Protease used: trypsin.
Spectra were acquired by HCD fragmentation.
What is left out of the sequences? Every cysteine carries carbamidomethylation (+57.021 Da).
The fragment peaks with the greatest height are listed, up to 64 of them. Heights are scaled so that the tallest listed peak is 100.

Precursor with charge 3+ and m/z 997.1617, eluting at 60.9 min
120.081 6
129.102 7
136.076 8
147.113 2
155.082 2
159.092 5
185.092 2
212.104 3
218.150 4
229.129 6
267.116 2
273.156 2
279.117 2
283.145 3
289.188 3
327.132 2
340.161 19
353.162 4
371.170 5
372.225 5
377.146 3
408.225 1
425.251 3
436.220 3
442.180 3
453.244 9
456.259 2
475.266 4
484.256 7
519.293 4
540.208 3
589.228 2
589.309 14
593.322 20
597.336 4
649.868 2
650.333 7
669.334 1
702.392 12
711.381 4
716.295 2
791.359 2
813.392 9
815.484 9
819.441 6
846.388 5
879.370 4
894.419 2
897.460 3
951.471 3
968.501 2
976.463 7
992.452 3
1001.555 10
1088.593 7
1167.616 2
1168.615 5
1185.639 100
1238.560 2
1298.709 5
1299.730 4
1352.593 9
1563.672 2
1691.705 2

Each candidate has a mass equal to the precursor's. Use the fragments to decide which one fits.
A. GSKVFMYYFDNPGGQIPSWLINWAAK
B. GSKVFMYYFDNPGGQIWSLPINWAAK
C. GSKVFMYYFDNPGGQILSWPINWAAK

Answer: A
The matched b and y ions number 24 for A, 21 for B and 21 for C.

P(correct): 99%
Assigned peaks: 120.081 imm F, 129.102 y1-H2O, 136.076 imm Y, 147.113 y1, 155.082 internal PG, 159.092 imm W, 185.092 internal PS, 212.104 internal NP, 218.150 y2, 273.156 b3, 279.117 internal FM, 289.188 y3, 327.132 internal YY, 340.161 internal PGGQ, 353.162 internal PSW-H2O, 371.170 internal PSW, 372.225 b4, 377.146 internal FDN, 442.180 internal FMY, 453.244 internal PGGQI, 475.266 y4, 484.256 internal IPSW, 519.293 b5, 540.208 internal YFDN, 589.228 internal YYFD, 589.309 y5, 593.322 y10++, 597.336 internal PSWLI, 649.868 y11++, 650.333 b6, 702.392 y6, 711.381 internal PSWLIN, 813.392 b7, 815.484 y7, 819.441 y15++, 846.388 b15++, 894.419 b16-NH3++, 976.463 b8, 1001.555 y8, 1088.593 y9, 1167.616 y10-H2O, 1168.615 y10-NH3, 1185.639 y10, 1238.560 b10, 1298.709 y11, 1352.593 b11, 1563.672 b14